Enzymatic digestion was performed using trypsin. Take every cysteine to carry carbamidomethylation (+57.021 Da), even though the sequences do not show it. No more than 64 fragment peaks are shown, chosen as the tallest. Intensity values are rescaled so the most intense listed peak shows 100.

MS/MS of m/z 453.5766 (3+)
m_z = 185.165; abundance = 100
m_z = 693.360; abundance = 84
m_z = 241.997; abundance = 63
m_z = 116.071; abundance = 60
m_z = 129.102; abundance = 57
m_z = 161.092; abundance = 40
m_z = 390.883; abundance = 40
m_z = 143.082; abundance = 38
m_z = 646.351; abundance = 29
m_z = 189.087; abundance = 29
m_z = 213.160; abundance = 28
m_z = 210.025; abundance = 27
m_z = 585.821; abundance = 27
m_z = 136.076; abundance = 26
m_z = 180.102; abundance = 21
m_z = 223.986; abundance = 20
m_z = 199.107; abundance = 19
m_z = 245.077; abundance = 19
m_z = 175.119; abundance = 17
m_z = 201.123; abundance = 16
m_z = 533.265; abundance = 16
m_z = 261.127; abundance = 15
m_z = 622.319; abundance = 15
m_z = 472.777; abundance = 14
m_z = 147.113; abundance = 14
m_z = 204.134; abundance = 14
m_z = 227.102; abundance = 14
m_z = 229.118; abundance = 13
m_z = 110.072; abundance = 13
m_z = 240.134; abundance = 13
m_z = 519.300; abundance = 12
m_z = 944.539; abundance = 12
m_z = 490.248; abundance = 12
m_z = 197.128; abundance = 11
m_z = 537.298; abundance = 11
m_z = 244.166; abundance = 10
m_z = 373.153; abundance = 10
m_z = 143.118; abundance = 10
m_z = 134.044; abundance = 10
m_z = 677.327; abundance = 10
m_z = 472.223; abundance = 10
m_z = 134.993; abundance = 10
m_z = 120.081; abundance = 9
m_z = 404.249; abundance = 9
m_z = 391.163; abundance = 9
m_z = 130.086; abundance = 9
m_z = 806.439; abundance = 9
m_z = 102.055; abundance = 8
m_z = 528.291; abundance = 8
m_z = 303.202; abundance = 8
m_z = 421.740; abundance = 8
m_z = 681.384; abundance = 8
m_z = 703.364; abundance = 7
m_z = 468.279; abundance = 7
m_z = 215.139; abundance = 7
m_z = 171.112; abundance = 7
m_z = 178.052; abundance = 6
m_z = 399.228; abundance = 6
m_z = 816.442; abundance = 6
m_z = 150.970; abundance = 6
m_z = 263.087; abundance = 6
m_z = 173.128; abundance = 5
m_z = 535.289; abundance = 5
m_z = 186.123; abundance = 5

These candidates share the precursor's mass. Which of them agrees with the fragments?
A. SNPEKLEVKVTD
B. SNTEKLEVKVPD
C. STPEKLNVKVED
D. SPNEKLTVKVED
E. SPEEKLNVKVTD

C, STPEKLNVKVED. b and y ions that find a matching peak: 1 for A, 1 for B, 10 for C, 3 for D and 1 for E.

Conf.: 99%
Marked peaks: 102.055 -> immonium E | 134.044 -> y1 | 161.092 -> a2 | 189.087 -> b2 | 245.077 -> y2-18 | 263.087 -> y2 | 390.883 -> y10^3 | 472.777 -> y8^2 | 490.248 -> y4 | 528.291 -> y9-18^2 | 537.298 -> y9^2 | 585.821 -> y10^2 | 703.364 -> y6 | 816.442 -> y7 | 944.539 -> y8